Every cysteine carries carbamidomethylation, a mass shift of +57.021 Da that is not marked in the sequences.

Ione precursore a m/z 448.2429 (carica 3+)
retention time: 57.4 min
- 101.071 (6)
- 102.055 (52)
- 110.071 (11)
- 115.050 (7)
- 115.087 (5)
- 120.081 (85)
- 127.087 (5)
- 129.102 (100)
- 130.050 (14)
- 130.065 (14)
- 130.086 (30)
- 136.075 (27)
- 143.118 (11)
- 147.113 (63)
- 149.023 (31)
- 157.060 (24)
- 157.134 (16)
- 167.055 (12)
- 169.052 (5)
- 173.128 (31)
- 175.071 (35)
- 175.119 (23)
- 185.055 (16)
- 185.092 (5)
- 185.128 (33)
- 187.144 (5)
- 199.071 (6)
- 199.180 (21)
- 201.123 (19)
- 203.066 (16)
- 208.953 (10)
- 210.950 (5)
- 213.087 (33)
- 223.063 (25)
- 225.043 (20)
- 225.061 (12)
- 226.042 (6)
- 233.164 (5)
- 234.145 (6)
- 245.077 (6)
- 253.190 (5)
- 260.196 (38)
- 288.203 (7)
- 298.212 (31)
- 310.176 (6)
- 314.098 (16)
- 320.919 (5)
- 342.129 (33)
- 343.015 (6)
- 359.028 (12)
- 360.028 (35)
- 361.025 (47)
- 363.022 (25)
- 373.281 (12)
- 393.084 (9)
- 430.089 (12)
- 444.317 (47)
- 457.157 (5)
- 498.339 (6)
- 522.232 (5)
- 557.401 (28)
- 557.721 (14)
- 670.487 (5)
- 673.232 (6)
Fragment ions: 147.113 [y1 +K] | 260.196 [y2 +L] | 373.281 [y3 +L] | 187.144 [y3^2+] | 444.317 [y4 +A] | 557.401 [y5 +I] | 670.487 [y6 +L] | 203.066 [b2 +DS] | 673.232 [b6] | 129.102 [y1-H2O] | 130.086 [y1-NH3] | 185.055 [b2-H2O] | 314.098 [b3-H2O] | 175.071 [a2] | 298.212 [int(LIA)] | 342.129 [int(EPD)] | 102.055 [immonium E]
Rank 1: DSEPDELIALLK [99%]
Share of listed intensity explained: 42%; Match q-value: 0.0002; Source protein: Nitrate/nitrite response regulator protein NarP (narP, B6EJS3); Organism: Aliivibrio salmonicida

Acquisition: The analysed material came from Aliivibrio salmonicida LFI1238. Conditions of this sample: strain: LFI1238; medium: minimal medium with 1% beta-chitin as sole carbon source; time: mid-exponential phase. The protease used was trypsin. Instrument and fragmentation method: Q Exactive, HCD.